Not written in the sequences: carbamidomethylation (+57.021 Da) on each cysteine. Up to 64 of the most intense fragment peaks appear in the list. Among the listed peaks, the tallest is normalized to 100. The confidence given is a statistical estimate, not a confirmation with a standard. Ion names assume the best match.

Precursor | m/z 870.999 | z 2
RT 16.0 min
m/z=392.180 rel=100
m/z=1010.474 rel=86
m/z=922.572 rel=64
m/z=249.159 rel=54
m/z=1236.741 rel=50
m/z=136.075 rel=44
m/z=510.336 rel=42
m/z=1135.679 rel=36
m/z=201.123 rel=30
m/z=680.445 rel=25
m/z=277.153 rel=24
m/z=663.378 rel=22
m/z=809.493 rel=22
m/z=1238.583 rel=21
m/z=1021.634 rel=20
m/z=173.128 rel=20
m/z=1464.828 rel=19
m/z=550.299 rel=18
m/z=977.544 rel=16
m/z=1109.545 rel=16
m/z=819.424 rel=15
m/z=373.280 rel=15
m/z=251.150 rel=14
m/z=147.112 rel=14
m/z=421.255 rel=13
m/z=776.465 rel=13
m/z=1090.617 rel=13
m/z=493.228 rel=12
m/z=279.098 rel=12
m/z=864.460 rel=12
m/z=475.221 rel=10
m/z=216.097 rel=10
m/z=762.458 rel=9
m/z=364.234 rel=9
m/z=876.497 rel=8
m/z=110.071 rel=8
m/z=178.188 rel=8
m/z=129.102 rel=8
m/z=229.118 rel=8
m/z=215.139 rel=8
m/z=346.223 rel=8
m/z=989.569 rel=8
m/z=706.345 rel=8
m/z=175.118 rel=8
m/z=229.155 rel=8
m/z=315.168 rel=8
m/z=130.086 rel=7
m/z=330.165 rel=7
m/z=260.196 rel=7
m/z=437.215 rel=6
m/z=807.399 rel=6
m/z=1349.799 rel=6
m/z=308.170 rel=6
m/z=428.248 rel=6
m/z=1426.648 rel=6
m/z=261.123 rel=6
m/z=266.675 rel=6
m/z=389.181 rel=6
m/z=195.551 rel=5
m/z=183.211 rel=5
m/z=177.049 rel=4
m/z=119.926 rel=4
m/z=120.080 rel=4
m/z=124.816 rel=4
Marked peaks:
imm H 110.071
y1-H2O+ 129.102
y1-NH3+ 130.086
imm Y 136.075
y1+ 147.112
internal DI-CO 201.123
internal IT 215.139
internal TN 216.097
internal DI 229.118
a2+ 249.159
internal IH 251.150
y2+ 260.196
b2+ 277.153
internal YD 279.098
internal GIH 308.170
internal DIT 330.165
internal IHL 364.234
y3+ 373.280
b3+ 392.180
internal GIHL 421.255
internal ITNV 428.248
internal EGIH 437.215
internal YDIT 493.228
y4+ 510.336
y6+ 680.445
y7+ 809.493
b7+ 819.424
y8+ 922.572
y9+ 1021.634
y10+ 1135.679
y11+ 1236.741
y12+ 1349.799
y13+ 1464.828
Matches:
1. IYDITNVLEGIHLIK: 99%
Modifications: none; Formula: C81H133N19O23; Calculated mass: 1739.9822 Da; Matched intensity: 66%; Cleavages seen: 12 of 14; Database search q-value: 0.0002; Precursor neutral mass: 1739.983 Da; Order taken from the database: I1-Y2, G10-I11

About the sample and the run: Proteins were proteolysed with trypsin. The mass spectrometer was Orbitrap Fusion Lumos.